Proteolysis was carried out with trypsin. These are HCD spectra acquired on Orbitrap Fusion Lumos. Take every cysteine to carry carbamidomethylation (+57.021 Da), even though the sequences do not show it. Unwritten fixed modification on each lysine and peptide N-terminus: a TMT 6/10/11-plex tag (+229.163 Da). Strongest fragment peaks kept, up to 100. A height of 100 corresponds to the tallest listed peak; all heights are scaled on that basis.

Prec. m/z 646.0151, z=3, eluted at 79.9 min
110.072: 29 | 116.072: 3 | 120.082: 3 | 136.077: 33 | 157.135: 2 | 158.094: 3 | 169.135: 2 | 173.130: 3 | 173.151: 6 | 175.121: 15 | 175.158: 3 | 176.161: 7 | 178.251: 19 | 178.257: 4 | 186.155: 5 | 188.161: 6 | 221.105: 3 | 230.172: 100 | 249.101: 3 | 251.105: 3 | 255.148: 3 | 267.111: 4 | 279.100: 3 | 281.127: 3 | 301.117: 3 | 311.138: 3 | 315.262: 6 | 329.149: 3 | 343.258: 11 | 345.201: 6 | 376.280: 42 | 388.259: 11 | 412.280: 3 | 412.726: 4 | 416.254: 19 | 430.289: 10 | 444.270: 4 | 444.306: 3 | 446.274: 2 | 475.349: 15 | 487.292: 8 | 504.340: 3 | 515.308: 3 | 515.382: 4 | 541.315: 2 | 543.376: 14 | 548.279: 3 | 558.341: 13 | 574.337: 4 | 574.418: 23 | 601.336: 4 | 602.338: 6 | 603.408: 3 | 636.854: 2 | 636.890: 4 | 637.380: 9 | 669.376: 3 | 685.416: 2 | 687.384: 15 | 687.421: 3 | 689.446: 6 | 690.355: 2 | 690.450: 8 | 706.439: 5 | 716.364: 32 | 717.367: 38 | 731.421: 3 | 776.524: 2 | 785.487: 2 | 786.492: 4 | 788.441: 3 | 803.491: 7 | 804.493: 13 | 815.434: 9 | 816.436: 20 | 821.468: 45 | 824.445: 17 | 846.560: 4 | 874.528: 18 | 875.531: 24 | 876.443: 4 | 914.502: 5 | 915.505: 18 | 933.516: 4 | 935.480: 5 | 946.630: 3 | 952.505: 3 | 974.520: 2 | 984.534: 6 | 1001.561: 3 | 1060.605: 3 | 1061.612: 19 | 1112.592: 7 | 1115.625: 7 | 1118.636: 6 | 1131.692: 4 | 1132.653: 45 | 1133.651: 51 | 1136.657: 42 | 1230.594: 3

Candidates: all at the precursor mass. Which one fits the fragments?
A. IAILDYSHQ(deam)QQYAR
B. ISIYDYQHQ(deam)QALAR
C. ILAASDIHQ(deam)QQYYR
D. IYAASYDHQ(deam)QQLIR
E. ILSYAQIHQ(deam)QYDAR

Choice B (ISIYDYQHQ(deam)QALAR). In terms of matched b and y ions, the counts are 2 for A, 14 for B, 2 for C, 2 for D and 5 for E.

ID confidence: firm, 98%
Assigned peaks:
* 175.12 = y(1)+
* 558.34 = y(5)+
* 687.38 = y(6)+
* 824.45 = y(7)+
* 412.73 = y(7)++
* 952.51 = y(8)+
* 1230.59 = y(10)+
* 343.26 = b(1)+
* 430.29 = b(2)+
* 543.38 = b(3)+
* 706.44 = b(4)+
* 821.47 = b(5)+
* 984.53 = b(6)+
* 1112.59 = b(7)+
* 158.09 = y(1)-NH3+
* 541.32 = y(5)-NH3+
* 935.48 = y(8)-NH3+
* 412.28 = b(2)-H2O+
* 315.26 = a(1)+
* 515.38 = a(3)+
* 329.15 = internal Q(deam)QA
* 110.07 = imm H
* 136.08 = imm Y
* 230.17 = whole tag